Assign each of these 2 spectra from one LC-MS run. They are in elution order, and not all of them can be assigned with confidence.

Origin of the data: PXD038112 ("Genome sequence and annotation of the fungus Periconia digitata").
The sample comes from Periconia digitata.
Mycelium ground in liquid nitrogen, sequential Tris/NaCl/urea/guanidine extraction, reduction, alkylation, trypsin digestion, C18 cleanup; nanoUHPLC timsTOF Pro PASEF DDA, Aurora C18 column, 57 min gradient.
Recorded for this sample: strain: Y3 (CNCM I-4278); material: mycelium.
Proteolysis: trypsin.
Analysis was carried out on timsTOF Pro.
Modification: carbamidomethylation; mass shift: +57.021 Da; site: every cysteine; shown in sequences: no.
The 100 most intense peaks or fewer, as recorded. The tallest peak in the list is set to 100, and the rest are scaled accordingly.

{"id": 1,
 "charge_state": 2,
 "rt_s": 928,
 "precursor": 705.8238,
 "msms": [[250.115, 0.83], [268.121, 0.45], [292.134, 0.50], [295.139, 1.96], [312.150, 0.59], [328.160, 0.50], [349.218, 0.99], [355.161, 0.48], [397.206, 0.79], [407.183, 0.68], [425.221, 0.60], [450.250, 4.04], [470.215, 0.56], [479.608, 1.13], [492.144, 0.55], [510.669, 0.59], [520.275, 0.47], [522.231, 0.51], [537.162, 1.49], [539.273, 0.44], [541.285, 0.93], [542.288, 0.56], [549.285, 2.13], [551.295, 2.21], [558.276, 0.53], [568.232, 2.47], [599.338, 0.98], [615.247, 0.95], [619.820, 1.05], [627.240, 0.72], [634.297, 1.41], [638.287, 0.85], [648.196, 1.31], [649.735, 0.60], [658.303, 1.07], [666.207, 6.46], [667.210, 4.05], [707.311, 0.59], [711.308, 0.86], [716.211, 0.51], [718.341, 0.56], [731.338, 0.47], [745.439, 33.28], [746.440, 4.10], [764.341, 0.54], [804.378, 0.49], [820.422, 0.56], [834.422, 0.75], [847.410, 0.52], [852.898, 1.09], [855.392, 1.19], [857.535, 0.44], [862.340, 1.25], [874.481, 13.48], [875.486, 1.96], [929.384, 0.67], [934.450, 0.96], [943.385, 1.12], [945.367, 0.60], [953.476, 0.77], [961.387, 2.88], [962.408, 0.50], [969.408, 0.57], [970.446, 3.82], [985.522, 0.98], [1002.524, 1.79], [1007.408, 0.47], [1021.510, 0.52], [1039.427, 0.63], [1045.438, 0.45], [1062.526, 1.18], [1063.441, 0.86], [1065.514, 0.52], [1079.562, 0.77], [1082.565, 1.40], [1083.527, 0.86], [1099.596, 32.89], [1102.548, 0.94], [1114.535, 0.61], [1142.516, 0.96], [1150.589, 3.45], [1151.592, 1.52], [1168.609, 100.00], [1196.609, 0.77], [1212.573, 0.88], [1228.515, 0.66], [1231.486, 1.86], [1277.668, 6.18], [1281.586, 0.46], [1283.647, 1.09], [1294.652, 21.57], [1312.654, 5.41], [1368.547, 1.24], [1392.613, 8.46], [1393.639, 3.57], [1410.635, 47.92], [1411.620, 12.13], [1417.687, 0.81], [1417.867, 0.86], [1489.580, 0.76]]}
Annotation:
355.16,internal-PQE
450.25,y4
537.16,b5
541.29,y10-H2O(2+)
568.23,b6-H3PO4
599.34,internal-PVVTTT
648.20,b6-H2O
666.21,b6
667.21,b6 isotope
745.44,y7
746.44,y7 isotope
764.34,b8-H3PO4
862.34,b8
874.48,y8
875.49,y8 isotope
943.39,b9-H2O
961.39,b9
985.52,y9-NH3
1002.52,y9
1065.51,b11-H3PO4
1082.57,y10-NH3
1099.60,y10
1168.61,y11-H3PO4
1410.64,p
Proposed peptide: GSS(ph)PQEPVVTTTK (0.60); or GS(ph)SPQEPVVTTTK (0.25)
Localization is not certain.
Precursor neutral mass: 1409.633 Da

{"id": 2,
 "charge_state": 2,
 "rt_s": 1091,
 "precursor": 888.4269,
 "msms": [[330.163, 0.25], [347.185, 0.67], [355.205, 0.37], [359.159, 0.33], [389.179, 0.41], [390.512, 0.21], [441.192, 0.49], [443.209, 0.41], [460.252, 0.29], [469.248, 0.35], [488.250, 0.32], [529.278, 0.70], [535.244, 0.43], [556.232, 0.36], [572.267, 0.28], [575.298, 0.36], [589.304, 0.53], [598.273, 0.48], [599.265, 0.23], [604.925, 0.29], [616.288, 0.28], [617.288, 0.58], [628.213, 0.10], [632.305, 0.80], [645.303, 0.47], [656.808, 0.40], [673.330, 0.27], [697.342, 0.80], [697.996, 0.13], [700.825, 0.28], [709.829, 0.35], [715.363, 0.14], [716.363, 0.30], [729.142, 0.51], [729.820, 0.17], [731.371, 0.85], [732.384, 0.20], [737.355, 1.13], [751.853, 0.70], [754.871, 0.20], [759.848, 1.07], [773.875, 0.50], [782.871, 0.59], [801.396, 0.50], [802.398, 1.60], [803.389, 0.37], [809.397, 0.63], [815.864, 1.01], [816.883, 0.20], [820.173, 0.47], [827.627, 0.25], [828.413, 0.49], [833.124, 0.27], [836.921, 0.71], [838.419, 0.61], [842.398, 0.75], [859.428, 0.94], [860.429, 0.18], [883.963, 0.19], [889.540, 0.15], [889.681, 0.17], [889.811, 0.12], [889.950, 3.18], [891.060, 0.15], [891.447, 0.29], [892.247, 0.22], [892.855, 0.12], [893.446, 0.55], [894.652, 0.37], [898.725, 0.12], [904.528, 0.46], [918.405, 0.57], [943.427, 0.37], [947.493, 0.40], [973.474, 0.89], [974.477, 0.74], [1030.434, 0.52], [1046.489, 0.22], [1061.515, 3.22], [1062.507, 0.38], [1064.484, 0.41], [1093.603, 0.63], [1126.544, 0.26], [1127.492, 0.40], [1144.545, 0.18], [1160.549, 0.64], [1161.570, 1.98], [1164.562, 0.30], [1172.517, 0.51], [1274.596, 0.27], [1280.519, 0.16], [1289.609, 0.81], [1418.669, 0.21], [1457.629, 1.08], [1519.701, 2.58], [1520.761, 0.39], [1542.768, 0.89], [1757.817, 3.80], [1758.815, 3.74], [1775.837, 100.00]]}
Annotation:
355.21,y3
469.25,y4
572.27,y10-NH3(2+)
598.27,b6-H2O
599.27,b6-NH3
616.29,b6
632.31,y5
645.30,y11(2+)
697.34,b7-H2O
700.83,y12-NH3(2+)
715.36,b7
731.37,y6
759.85,y13(2+)
802.40,b8
809.40,y14(2+)
859.43,y7
860.43,y7 isotope
1061.52,y9
1126.54,b11-H2O
1144.55,b11
1160.55,y10
1289.61,y11
Proposed peptide: SAVTQEVSDQVYNHAK (0.60)
Precursor neutral mass: 1774.839 Da